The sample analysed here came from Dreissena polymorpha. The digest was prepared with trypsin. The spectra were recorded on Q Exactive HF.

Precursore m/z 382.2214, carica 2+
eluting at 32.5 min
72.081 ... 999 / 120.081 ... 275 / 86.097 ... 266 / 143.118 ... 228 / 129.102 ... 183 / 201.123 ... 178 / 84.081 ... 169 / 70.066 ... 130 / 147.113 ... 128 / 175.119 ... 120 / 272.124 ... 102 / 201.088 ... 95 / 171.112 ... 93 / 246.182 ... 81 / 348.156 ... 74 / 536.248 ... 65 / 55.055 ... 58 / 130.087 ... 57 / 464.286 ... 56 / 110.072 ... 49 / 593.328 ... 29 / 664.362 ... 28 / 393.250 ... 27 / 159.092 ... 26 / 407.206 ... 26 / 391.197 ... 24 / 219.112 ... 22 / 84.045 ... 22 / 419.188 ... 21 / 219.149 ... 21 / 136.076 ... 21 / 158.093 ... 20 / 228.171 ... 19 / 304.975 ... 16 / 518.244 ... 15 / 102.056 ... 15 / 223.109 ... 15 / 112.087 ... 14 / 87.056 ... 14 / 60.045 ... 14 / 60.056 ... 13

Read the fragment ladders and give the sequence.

Precursor neutral mass is 762.428 Da (m/z 382.2214, charge state 2+).

The y ladder begins at 19.018 (water plus a proton) and is read from the C-terminus:
y1 147.113: +128.095 = K
y2 246.182: +99.069 = V
y3 393.250: +147.068 = F
y4 464.286: +71.036 = A
y5 593.328: +129.042 = E
y6 664.362: +71.034 = A
Final y -> MH+: 99.07 = V

VAEAFVK matches; calculated mass 762.428 Da.

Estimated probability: 0.99
Fragment assignments: 147.113 y1, 246.182 y2, 393.250 y3, 464.286 y4, 593.328 y5, 664.362 y6, 171.112 b2, 129.102 y1-H2O, 130.087 y1-NH3, 228.171 y2-H2O, 143.118 a2, 201.088 AE internal, 219.112 AF internal, 272.124 AEA internal, 348.156 EAF internal, 72.081 Imm-V, 84.045 Imm-E-H2O, 84.081 Imm-K-NH3, 102.056 Imm-E, 120.081 Imm-F